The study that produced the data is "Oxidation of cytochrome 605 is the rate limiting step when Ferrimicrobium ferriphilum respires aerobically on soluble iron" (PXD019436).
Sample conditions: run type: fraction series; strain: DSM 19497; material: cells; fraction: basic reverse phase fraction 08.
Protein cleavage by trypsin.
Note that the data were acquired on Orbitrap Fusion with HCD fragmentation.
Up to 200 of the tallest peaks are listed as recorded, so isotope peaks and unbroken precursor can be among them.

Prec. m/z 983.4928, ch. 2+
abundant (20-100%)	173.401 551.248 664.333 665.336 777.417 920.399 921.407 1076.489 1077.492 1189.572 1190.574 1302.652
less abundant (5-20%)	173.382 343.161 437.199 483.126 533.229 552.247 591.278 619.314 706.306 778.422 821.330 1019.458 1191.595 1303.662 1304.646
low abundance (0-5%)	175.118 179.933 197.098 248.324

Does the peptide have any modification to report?
Yes, it bears cyclisation to pyroglutamate on the N-terminus.

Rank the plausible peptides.
1. [Gln->pyro-Glu]-QPLDNLILGVVDDSEEAR 99%

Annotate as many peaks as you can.
y1 175.118
internal LDN 343.161
b4 437.199
b5 551.248
b5 iso1 552.247
y5 591.278
b6 664.333
b6 iso1 665.336
y6 706.306
b7 777.417
b7 iso1 778.422
y7 821.330
y8 920.399
y8 iso1 921.407
y9 1019.458
y10 1076.489
y10 iso1 1077.492
y11 1189.572
y11 iso1 1190.574
y12 1302.652
y12 iso1 1303.662

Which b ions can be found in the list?
b4, b5, b6 and b7.